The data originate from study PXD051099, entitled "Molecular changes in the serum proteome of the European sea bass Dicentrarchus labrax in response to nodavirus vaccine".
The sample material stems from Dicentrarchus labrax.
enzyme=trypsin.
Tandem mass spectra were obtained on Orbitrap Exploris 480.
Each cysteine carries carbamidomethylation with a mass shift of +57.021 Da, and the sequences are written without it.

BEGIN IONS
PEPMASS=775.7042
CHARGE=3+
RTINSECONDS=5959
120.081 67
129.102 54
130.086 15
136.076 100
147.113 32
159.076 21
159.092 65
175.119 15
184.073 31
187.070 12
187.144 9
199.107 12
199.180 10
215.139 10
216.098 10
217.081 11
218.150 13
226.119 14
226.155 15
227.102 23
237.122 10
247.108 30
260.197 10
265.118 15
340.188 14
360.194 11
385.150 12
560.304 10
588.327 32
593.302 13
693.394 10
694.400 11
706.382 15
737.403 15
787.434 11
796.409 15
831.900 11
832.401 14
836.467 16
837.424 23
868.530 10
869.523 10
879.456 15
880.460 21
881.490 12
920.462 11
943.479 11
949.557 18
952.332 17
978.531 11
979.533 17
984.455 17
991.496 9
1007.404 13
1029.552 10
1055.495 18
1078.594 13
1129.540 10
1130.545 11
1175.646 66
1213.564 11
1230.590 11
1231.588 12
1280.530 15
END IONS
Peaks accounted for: y1 +K = 147.113 | y9 = 1007.404 | y11 +SW = 1280.530 | y15(2+) = 831.900 | b2 +DT = 217.081 | y1-H2O = 129.102 | y1-NH3 = 130.086 | b3-H2O = 385.150 | immonium F = 120.081 | immonium W = 159.092 | y15(2+) 13C = 832.401
Leading candidate: DTWFLIGLVSWGEGCGREDK
Estimated probability: 0.90
Modifications: only the fixed ones
Monoisotopic mass: 2324.0896 Da
Error: +0.5 ppm
Explained intensity: 26%
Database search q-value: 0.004
From protein: Vitamin K-dependent protein C (proca, A0A8P4KGN8)
Organism: Dicentrarchus labrax
Measured neutral mass: 2324.091 Da